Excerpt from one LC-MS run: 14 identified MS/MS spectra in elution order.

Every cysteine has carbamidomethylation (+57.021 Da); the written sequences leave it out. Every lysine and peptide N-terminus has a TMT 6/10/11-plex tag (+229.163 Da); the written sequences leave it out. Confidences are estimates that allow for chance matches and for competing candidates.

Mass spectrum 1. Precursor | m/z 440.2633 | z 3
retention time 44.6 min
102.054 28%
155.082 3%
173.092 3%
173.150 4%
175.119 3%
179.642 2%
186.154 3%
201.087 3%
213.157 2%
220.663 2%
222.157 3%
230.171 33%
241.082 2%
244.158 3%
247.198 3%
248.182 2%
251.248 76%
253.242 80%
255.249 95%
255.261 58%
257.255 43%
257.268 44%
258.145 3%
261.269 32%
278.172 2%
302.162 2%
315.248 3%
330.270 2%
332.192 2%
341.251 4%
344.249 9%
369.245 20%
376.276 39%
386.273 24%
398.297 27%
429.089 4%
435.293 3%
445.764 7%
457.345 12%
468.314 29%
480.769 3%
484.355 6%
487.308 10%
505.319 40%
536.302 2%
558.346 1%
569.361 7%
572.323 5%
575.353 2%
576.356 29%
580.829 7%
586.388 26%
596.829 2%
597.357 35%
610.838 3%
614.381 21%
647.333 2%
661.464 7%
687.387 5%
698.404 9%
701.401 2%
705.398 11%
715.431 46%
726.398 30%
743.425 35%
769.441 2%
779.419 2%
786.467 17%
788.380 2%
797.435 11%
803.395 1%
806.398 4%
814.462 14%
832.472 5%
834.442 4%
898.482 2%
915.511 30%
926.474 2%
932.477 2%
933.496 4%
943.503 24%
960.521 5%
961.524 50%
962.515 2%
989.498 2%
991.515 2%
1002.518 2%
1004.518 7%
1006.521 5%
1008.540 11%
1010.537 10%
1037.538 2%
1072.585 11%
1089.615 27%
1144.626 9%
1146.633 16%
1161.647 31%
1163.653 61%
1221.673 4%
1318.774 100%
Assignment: RVEEAEK
Assignment confidence: confident, 99%
Matched peaks:
  1318.774 parent
  715.431 a4
  505.319 y2
  376.276 y1
  597.357 b3-NH3
  743.425 b4
  230.171 intact tag
  915.511 a6
  726.398 b4-NH3
  468.314 b2-NH3
  576.356 y3
  102.054 immonium E
  586.388 a3
  943.503 b6
  386.273 b1
  614.381 b3
  786.467 a5
  814.462 b5
  457.345 a2
  797.435 b5-NH3
  705.398 y4
  487.308 y2-H2O
  687.387 y4-H2O
  834.442 y5
  244.158 y2-H2O²⁺
  926.474 b6-NH3
  558.346 y3-H2O

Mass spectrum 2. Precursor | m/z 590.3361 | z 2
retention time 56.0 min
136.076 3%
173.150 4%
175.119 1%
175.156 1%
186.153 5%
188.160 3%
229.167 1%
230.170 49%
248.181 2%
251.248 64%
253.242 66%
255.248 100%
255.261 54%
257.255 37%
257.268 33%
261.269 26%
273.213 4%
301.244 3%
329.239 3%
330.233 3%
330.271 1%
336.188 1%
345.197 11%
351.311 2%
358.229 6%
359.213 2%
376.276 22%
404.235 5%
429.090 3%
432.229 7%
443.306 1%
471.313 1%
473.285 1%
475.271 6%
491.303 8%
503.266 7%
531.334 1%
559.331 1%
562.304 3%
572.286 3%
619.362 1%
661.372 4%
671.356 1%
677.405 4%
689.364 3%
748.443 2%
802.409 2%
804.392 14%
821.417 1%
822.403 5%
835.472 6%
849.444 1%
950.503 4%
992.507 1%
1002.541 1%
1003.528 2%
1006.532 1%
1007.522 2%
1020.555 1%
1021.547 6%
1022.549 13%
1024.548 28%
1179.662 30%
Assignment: DSASVDK
Assignment confidence: probable, 90%
Matched peaks:
  230.170 intact tag
  1179.662 parent
  376.276 y1
  804.392 b6
  345.197 b1
  491.303 y2
  503.266 b3
  432.229 b2
  475.271 a3
  835.472 y6
  404.235 a2
  661.372 a5
  677.405 y4
  689.364 b5
  572.286 b4-H2O
  748.443 y5
  671.356 b5-H2O

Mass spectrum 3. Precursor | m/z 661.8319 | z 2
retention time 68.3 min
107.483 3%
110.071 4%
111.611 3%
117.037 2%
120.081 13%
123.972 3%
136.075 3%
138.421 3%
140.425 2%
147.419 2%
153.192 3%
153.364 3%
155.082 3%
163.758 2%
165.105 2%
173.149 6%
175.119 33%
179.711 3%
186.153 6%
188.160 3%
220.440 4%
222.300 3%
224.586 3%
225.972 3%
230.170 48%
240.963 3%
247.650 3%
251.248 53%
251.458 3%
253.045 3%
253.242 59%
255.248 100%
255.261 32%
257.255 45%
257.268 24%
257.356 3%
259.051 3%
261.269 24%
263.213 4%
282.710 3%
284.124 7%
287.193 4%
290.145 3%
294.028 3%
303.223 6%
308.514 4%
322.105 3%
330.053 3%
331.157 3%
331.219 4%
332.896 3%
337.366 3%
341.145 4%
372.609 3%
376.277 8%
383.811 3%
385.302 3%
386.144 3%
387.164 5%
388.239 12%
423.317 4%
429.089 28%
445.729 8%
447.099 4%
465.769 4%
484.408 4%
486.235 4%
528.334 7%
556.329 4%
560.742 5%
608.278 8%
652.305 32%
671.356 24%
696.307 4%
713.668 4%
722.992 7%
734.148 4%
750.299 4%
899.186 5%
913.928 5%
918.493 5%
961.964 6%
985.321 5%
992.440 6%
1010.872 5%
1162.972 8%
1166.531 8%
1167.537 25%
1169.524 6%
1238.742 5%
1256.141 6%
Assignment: TGPADTFNDR
Assignment confidence: confident, 98%
Matched peaks:
  230.170 intact tag
  175.119 y1
  652.305 y5
  671.356 b5
  120.081 immonium F
  388.239 b2
  528.334 a4
  992.440 y9
  303.223 a1
  387.164 y3-NH3
  750.299 y6-NH3
  556.329 b4
  331.219 b1
  290.145 y2

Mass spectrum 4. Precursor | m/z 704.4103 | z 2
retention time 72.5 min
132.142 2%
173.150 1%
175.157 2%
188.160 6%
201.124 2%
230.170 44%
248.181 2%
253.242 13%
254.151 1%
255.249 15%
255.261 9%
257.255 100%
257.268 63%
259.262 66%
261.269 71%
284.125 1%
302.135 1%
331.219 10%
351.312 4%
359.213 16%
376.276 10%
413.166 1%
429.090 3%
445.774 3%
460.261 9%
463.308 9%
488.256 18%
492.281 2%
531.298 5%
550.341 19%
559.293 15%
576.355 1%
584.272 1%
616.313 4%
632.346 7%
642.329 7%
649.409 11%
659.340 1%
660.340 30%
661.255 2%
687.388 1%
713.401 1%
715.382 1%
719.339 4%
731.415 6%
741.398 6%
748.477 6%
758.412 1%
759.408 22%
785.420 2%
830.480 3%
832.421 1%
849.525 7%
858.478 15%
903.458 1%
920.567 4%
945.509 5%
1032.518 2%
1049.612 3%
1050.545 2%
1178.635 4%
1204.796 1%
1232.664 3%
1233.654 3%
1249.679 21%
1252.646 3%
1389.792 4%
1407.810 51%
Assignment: EEATVVSSK
Assignment confidence: confident, 99%
Matched peaks:
  1407.810 parent
  230.170 intact tag
  660.340 b4
  759.408 b5
  550.341 y3
  488.256 b2
  359.213 b1
  858.478 b6
  559.293 b3
  649.409 y4
  376.276 y1
  331.219 a1
  463.308 y2
  460.261 a2
  849.525 y6
  642.329 b4-H2O
  632.346 a4
  741.398 b5-H2O
  731.415 a5
  748.477 y5
  945.509 b7
  531.298 a3
  920.567 y7
  1049.612 y8
  830.480 a6
  284.125 internal-EAT-H2O
  302.135 internal-EAT

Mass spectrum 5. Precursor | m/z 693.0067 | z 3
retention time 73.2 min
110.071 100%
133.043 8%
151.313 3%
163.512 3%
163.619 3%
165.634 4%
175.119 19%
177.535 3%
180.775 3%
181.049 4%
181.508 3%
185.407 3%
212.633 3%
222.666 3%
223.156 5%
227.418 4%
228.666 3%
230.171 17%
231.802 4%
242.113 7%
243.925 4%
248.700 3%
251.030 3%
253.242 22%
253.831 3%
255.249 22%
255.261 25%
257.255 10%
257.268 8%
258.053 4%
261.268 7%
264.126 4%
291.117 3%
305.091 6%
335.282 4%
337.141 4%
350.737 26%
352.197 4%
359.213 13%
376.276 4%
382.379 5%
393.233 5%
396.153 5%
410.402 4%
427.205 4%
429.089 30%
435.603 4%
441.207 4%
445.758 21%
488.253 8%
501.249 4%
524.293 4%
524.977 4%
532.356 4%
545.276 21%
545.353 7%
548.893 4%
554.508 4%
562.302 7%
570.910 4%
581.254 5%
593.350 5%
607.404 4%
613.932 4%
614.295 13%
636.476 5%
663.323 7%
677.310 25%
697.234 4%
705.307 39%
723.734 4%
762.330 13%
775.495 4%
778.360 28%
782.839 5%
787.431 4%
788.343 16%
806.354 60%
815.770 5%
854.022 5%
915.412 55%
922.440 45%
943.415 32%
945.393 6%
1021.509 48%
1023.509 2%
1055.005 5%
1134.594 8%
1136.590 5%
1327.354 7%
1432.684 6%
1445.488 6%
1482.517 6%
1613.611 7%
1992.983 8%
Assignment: EEGCTHLVGTTACGSLR
Assignment confidence: confident, 99%
Matched peaks:
  110.071 immonium H
  806.354 b5
  915.412 a6
  1021.509 y10
  922.440 y9
  705.307 b4
  943.415 b6
  778.360 a5
  677.310 a4
  545.276 b3
  175.119 y1
  230.171 intact tag
  788.343 b5-H2O
  359.213 b1
  1134.594 y11
  133.043 immonium C(cam)
  488.253 b2
  663.323 y6
  305.091 internal-CGS
  352.197 internal-THL

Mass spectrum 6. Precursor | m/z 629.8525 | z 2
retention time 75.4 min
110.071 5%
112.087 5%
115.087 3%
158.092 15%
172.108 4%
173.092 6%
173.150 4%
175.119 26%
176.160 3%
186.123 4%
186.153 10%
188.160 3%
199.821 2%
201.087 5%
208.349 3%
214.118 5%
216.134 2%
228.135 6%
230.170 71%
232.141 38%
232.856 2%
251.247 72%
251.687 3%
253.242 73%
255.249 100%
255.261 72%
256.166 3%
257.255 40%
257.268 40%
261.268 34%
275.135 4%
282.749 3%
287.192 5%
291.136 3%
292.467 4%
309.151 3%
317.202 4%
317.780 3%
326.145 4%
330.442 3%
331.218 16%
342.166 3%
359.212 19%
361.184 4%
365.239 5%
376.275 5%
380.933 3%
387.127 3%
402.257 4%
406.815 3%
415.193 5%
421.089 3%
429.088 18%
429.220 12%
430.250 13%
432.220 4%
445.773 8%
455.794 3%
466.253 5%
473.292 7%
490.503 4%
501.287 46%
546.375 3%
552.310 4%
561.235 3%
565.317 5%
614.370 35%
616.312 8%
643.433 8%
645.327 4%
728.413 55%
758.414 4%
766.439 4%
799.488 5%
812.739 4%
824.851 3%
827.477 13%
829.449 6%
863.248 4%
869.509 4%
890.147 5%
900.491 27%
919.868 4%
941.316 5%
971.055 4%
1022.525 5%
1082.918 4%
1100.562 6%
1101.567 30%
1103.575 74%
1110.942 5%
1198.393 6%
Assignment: EAAINVAEGR
Assignment confidence: confident, 99%
Matched peaks:
  230.170 intact tag
  728.413 b5
  501.287 b3
  232.141 y2
  614.370 b4
  900.491 y9
  175.119 y1
  359.212 b1
  331.218 a1
  158.092 y1-NH3
  430.250 b2
  827.477 b6
  473.292 a3
  829.449 y8
  415.193 y4-NH3
  799.488 a6
  112.087 immonium R-NH3
  432.220 y4
  645.327 y6
  758.414 y7
  402.257 a2
  361.184 y3
  256.166 internal-AAI

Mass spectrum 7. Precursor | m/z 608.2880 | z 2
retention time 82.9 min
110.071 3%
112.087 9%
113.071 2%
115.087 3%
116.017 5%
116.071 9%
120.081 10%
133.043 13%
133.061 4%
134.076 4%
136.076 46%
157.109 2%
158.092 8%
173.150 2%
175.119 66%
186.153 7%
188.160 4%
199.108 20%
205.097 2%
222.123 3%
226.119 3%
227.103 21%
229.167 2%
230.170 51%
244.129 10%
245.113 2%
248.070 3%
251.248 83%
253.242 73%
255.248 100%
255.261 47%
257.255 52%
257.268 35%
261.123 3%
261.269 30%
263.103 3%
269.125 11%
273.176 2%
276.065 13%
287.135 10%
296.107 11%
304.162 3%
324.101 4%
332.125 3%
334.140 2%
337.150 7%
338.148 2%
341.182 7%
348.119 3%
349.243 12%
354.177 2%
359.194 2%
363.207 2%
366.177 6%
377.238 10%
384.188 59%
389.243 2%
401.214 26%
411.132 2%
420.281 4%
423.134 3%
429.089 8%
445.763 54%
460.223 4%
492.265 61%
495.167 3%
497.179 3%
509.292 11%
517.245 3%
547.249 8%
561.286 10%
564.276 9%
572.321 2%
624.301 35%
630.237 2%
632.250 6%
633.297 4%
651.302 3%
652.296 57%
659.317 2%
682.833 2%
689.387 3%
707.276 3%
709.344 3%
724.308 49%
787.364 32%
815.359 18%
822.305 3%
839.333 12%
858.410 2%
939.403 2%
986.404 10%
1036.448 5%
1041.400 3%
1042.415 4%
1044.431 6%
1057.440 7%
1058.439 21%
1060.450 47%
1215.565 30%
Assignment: FDCYPER
Assignment confidence: confident, 99%
Matched peaks:
  175.119 y1
  492.265 b2
  384.188 y3-NH3
  652.296 b3
  230.170 intact tag
  724.308 y5
  136.076 immonium Y
  624.301 a3
  787.364 a4
  1215.565 parent
  401.214 y3
  815.359 b4
  133.043 immonium C(cam)
  839.333 y6
  349.243 a1
  377.238 b1
  120.081 immonium F
  287.135 y2-NH3
  564.276 y4
  112.087 immonium R-NH3
  158.092 y1-NH3
  547.249 y4-NH3
  707.276 y5-NH3
  304.162 y2
  822.305 y6-NH3
  157.109 y1-H2O

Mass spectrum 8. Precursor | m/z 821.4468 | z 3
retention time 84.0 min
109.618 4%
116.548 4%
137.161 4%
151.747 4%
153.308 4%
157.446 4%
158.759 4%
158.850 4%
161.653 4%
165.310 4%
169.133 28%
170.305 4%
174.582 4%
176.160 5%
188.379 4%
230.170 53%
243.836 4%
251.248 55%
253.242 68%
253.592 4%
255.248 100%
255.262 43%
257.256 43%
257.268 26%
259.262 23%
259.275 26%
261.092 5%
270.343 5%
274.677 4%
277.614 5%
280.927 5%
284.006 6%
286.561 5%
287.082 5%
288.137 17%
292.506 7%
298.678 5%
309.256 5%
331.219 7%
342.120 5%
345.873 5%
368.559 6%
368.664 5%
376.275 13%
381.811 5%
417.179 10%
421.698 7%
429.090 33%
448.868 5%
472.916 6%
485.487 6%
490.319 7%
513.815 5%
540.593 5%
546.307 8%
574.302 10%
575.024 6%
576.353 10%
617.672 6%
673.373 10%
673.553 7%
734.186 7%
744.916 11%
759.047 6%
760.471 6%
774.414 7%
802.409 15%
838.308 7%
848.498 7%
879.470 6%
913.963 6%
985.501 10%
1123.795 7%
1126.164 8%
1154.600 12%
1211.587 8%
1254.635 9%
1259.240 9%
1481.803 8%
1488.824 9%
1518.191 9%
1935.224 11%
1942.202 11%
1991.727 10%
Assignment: TNEVEATPEEAKEEAK
Assignment confidence: probable, 90%
Matched peaks:
  230.170 intact tag
  802.409 b5
  376.275 y1
  744.916 y9²⁺
  576.353 y3
  673.373 b4
  574.302 b3
  1488.824 y9
  546.307 a3
  774.414 a5
  331.219 b1
  879.470 b12²⁺

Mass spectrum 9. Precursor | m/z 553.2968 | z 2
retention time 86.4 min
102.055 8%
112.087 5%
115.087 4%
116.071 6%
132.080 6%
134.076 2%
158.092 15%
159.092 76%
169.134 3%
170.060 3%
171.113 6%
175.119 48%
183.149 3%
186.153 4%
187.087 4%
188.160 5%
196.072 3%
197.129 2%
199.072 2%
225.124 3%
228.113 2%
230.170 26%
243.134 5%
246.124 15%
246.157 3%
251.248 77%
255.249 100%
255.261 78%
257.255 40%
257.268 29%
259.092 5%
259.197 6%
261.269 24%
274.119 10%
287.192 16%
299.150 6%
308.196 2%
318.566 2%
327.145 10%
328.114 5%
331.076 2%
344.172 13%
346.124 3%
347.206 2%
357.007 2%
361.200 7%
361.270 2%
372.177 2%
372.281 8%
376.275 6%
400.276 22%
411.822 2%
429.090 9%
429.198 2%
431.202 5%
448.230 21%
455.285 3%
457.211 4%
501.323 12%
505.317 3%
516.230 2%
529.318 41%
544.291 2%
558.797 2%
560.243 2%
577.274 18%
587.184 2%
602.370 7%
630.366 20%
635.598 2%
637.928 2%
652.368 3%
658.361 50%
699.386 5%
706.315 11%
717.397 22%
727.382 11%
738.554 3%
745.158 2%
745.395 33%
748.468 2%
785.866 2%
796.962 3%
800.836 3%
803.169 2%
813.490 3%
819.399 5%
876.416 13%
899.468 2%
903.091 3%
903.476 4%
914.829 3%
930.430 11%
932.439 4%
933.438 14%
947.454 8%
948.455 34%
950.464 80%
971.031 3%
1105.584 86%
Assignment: GLEESWR
Assignment confidence: confident, 99%
Matched peaks:
  1105.584 parent
  159.092 immonium W
  658.361 b4
  175.119 y1
  529.318 b3
  745.395 b5
  230.170 intact tag
  717.397 a5
  400.276 b2
  448.230 y3
  630.366 a4
  577.274 y4
  287.192 b1
  158.092 y1-NH3
  344.172 y2-NH3
  501.323 a3
  727.382 b5-H2O
  706.315 y5
  372.281 a2
  102.055 immonium E
  361.200 y2
  259.197 a1
  431.202 y3-NH3
  819.399 y6
  112.087 immonium R-NH3
  328.114 internal-EES-H2O
  346.124 internal-EES
  544.291 parent-H2O²⁺
  560.243 y4-NH3
  372.177 internal-LEE

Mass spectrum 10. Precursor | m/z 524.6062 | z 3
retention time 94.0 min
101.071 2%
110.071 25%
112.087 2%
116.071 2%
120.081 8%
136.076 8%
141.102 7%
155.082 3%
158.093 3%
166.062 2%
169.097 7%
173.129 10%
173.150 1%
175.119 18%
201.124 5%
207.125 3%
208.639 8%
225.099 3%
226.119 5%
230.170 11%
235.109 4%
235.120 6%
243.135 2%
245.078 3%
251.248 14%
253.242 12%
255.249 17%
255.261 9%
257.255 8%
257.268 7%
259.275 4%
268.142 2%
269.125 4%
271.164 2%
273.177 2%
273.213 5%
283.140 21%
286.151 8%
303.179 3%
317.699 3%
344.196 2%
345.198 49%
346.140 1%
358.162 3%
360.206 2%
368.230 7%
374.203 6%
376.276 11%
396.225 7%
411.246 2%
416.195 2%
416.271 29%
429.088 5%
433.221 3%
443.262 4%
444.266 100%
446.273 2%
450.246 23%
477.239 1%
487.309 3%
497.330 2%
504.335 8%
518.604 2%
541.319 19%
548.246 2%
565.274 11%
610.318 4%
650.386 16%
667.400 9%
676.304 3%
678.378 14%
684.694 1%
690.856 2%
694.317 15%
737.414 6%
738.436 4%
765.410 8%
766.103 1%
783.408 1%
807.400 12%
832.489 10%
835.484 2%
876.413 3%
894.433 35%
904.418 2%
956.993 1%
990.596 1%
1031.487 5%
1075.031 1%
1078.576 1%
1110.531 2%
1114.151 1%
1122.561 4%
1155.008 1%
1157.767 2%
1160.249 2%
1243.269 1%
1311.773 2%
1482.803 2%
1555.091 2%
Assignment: DVPHSLEDFQR
Assignment confidence: confident, 99%
Matched peaks:
  444.266 b2
  345.198 b1
  894.433 y7
  416.271 a2
  110.071 immonium H
  450.246 y3
  283.140 y4²⁺
  541.319 b3
  175.119 y1
  650.386 a4
  694.317 y5
  678.378 b4
  807.400 y6
  565.274 y4
  230.170 intact tag
  173.129 internal-SL-CO
  765.410 b5
  286.151 y2-NH3
  120.081 immonium F
  374.203 b5-H2O²⁺
  737.414 a5
  235.120 internal-PH
  201.124 internal-SL
  1031.487 y8
  1122.561 b8
  158.093 y1-NH3
  676.304 y5-H2O
  358.162 internal-LED
  303.179 y2
  433.221 y3-NH3
  245.078 internal-ED
  225.099 internal-HS
  207.125 internal-PH-CO
  243.135 internal-LE
  548.246 y4-NH3
  101.071 immonium Q
  518.604 parent-H2O³⁺
  112.087 immonium R-NH3
  1110.531 y9-H2O

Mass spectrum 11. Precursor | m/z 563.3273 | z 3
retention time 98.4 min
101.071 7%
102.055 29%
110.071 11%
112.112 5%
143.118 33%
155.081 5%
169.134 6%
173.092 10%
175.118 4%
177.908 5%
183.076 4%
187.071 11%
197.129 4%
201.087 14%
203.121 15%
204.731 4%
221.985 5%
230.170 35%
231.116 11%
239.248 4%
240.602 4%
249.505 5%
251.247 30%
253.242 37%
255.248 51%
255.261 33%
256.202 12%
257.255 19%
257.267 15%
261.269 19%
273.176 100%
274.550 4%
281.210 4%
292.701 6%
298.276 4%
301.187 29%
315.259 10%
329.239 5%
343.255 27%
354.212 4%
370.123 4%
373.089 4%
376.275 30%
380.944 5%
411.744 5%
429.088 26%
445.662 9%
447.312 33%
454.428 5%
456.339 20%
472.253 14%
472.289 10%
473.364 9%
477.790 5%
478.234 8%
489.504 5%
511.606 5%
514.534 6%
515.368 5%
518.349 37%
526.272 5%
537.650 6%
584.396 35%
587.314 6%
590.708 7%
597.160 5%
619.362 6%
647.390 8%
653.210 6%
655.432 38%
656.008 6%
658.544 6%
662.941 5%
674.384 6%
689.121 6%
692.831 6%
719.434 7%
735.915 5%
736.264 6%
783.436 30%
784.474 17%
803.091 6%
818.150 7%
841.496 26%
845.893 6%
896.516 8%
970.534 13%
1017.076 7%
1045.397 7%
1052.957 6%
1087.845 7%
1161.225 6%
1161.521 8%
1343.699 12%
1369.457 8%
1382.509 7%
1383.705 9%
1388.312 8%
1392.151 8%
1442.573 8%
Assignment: IIQAEGEAEAAK
Assignment confidence: confident, 99%
Matched peaks:
  655.432 b4
  518.349 y3
  230.170 intact tag
  584.396 b3
  447.312 y2
  376.275 y1
  102.055 immonium E
  343.255 b1
  841.496 b6
  456.339 b2
  784.474 b5
  970.534 b7
  315.259 a1
  647.390 y4
  101.071 immonium Q

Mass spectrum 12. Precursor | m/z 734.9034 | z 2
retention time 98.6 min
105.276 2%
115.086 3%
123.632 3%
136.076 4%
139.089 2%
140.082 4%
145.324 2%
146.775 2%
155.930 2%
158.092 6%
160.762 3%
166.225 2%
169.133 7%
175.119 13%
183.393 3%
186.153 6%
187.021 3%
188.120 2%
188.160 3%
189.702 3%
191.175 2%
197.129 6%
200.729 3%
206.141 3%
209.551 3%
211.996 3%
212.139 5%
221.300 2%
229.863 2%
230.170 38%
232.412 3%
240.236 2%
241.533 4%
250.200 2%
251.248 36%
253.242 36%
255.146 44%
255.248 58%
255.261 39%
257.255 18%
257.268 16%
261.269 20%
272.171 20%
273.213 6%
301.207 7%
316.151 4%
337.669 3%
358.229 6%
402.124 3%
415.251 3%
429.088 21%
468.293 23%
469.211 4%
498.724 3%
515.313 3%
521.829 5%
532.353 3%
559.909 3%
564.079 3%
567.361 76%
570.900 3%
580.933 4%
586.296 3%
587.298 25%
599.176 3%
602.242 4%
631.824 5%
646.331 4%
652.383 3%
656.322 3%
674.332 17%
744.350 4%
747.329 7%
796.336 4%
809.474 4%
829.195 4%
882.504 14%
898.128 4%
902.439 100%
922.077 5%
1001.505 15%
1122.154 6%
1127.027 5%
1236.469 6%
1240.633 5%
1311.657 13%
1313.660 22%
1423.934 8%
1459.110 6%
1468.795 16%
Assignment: AGGGDSLDVPVPR
Assignment confidence: confident, 99%
Matched peaks:
  902.439 b8
  567.361 y5
  255.146 y2-NH3
  230.170 intact tag
  587.298 b5
  468.293 y4
  272.171 y2
  674.332 b6
  1468.795 parent
  1001.505 b9
  882.504 y8
  175.119 y1
  169.133 internal-VP-CO
  301.207 b1
  197.129 internal-VP
  158.092 y1-NH3
  358.229 b2
  273.213 a1
  316.151 internal-DSL
  646.331 a6
  415.251 b3
  656.322 b6-H2O

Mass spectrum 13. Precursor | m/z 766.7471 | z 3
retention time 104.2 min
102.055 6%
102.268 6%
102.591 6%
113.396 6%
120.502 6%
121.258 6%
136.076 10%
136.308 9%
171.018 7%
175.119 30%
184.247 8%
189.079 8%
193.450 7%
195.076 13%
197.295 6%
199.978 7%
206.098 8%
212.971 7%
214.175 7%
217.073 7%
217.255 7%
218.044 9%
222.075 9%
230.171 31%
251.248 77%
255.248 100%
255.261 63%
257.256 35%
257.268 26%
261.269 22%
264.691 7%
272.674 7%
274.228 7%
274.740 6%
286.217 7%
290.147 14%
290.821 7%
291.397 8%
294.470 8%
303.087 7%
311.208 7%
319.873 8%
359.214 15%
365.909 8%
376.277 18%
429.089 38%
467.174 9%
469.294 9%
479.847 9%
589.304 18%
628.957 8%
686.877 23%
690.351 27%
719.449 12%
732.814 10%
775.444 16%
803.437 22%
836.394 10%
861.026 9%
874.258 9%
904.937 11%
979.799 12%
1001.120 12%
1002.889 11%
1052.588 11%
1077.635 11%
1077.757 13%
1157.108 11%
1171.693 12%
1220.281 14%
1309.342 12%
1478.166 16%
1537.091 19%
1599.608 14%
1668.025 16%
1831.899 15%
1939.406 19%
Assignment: ETETLQESVLYKEDR
Assignment confidence: probable, 90%
Matched peaks:
  230.171 intact tag
  175.119 y1
  690.351 b4
  803.437 b5
  589.304 b3
  775.444 a5
  359.214 b1
  290.147 y2
  1052.588 y6
  136.076 immonium Y
  102.055 immonium E

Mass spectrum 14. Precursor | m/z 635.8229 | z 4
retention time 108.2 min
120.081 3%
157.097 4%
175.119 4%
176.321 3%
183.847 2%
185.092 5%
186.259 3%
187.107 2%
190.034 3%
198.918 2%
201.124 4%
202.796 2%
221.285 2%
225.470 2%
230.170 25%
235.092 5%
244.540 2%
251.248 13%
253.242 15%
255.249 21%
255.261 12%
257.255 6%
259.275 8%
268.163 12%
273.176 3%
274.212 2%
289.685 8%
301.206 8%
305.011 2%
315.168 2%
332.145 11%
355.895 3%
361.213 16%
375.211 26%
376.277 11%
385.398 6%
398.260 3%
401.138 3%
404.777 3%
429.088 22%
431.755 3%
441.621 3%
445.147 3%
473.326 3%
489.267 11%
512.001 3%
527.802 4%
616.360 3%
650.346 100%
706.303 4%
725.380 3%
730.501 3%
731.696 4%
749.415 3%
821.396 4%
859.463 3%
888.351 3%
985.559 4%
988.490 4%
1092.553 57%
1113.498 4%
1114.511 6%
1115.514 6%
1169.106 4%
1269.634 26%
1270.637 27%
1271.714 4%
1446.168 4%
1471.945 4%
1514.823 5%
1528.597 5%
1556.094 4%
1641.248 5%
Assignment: APHDVIDDINSGKVECPSE
Assignment confidence: confident, 99%
Matched peaks:
  650.346 b4
  1092.553 b8
  1270.637 parent²⁺
  375.211 b5²⁺
  230.170 intact tag
  268.163 b3²⁺
  332.145 y3
  489.267 b7²⁺
  301.206 b1
  235.092 y2
  749.415 b5
  431.755 b6²⁺
  616.360 internal-NSGK
  398.260 b2
  315.168 internal-INS

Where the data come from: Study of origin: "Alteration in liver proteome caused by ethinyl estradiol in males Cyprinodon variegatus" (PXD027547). Sample source (organism): Cyprinodon variegatus. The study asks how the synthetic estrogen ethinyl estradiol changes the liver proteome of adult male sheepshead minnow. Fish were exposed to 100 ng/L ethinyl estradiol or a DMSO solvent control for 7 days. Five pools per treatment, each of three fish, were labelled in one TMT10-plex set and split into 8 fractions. Sample details: run type: fraction series; material: liver; sex: male; TMT mix: 5 ethinyl estradiol 100 ng/L pools and 5 solvent control (DMSO) pools; time: 7 days exposure. Protein cleavage by trypsin. The peptides were measured on LTQ Orbitrap Elite.